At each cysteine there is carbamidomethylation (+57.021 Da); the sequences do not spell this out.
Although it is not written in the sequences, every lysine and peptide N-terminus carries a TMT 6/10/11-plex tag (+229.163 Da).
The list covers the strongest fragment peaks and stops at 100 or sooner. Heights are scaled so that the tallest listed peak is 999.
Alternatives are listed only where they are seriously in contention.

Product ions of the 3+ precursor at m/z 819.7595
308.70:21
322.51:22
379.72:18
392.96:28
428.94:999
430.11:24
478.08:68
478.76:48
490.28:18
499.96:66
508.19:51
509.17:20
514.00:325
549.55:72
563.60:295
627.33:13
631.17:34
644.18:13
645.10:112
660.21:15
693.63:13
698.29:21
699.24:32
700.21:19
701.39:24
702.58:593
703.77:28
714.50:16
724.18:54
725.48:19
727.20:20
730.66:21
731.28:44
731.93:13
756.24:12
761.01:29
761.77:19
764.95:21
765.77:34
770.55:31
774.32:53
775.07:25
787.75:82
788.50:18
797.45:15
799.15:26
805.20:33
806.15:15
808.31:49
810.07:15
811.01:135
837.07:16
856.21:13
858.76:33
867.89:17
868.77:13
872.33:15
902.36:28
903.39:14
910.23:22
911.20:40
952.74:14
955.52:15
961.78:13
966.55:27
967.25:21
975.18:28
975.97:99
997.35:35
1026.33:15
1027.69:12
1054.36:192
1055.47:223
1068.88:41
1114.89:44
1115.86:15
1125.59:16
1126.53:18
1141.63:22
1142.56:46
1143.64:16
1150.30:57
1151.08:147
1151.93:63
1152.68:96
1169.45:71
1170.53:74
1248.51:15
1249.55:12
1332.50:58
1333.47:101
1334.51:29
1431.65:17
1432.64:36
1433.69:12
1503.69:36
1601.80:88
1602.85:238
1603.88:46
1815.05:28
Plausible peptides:
- GKPDVAVYDGSWSEWFR	near certain
Monoisotopic mass: 2456.2530 Da; Precursor mass error: +1.5 ppm; Cleavages seen: 10 of 16; Protein's organism: Mus musculus; Measured neutral mass: 2456.257 Da; Stretches of unproven order: G1-D4, V5-A6, W15-R17
Assignments: b4^2 428.94, y3 508.19, y3 M+1 509.17, b6^2 514.00, b7^2 563.60, b8^2 645.10, b9^2 702.58, y5 724.18, b11^2 774.32, y6 910.23, b13^2 911.20, b14-H2O^2 966.55, b14^2 975.97, y7 997.35, y8 1054.36, y9 1169.45, y10 1332.50, y13 1601.80

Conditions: The origin of the sample is Mus musculus. Digested with trypsin. Mass spectrometer: Orbitrap Fusion Lumos. Fragmentation method: CID. Fragment m/z values are accurate only to about 0.5.